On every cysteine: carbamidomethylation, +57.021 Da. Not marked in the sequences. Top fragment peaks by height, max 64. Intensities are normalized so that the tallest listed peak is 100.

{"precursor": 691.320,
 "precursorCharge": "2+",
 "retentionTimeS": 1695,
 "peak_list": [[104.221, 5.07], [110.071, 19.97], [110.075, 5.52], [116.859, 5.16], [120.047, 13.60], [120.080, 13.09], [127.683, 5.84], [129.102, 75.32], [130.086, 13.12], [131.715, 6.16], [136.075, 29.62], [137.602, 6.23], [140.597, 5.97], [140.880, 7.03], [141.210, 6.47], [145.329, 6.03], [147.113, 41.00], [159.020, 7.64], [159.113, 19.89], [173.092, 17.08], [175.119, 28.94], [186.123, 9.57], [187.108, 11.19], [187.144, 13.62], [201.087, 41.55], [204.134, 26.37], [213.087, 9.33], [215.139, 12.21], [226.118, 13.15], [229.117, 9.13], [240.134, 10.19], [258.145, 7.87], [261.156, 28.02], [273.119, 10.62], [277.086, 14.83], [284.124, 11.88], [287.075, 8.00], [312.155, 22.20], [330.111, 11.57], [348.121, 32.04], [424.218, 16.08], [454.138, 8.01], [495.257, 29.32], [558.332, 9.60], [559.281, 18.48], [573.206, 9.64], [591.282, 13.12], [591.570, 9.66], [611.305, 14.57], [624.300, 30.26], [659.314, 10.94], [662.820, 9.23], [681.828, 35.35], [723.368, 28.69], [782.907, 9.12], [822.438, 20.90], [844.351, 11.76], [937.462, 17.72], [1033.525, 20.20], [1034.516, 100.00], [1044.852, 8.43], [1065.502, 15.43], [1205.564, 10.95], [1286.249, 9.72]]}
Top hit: AEM(ox)PN(deam)VVEAYNK
Estimated confidence: 0.99
Explained intensity: 58%
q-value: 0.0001
Precursor neutral mass: 1380.625 Da
Residues whose order the peaks leave open: A1-E2
Fragment matches: 129.102 = y1-H2O+ | 130.086 = y1-NH3+ | 136.075 = immonium Y | 147.113 = y1+ | 173.092 = a2+ | 201.087 = b2+ | 213.087 = internal PN(deam) | 229.117 = internal VE | 261.156 = y2+ | 277.086 = internal EM(ox) | 284.124 = b3-CH4SO+ | 312.155 = internal PN(deam)V | 330.111 = b3-H2O+ | 348.121 = b3+ | 424.218 = y3+ | 495.257 = y4+ | 559.281 = y10-CH4SO++ | 591.282 = y10++ | 611.305 = internal PN(deam)VVEA | 624.300 = y5+ | 723.368 = y6+ | 822.438 = y7+ | 937.462 = y8+ | 1034.516 = y9+

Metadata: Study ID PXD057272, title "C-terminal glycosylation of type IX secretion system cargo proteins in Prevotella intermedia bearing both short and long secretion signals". The sample originates from Prevotella intermedia ATCC 25611 = DSM 20706. Experimental condition: strain: ATCC 25611; medium: brain-heart infusion and tryptic soy broth with hemin, vitamin K and cysteine; time: 24 h growth. Protein cleavage by trypsin. Measurements were performed with Orbitrap Fusion Lumos as the instrument.